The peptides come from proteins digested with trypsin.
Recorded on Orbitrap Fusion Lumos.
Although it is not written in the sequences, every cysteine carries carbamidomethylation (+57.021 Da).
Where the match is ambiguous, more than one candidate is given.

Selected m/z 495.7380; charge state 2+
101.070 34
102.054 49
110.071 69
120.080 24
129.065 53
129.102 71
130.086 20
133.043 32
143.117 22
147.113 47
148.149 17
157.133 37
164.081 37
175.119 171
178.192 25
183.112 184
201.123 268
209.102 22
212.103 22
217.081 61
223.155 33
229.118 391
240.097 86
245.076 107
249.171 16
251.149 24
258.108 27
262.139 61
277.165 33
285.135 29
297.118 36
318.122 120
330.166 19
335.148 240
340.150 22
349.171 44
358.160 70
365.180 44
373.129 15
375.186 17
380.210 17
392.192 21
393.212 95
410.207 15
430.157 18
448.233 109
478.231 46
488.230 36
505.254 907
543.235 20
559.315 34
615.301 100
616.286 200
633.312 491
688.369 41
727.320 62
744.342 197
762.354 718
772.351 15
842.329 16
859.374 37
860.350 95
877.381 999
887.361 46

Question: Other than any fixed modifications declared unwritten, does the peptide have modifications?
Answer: No modification to report.

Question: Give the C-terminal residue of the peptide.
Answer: R, arginine.

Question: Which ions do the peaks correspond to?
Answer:
y1+ +R 175.119
y2+ +C 335.148
y3+ +L 448.233
y4+ +G 505.254
y5+ +Q 633.312
y6+ +E 762.354
y7+ +D 877.381
b2+ +LD 229.118
b3+ +E 358.160
b5+ +QG 543.235
y2-NH3+ 318.122
y4-NH3+ 488.230
y5-NH3+ 616.286
y6-H2O+ 744.342
y7-H2O+ 859.374
y7-NH3+ 860.350
b3-H2O+ 340.150
a2+ 201.123
a3+ 330.166
DE-CO internal 217.081
EQ-H2O internal 240.097
DE internal 245.076
EQ internal 258.108
DEQG internal 430.157
immonium Q 101.070
immonium E 102.054
immonium C(cam) 133.043

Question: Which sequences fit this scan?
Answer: LDEQGLCR
Conf.: very high, 99%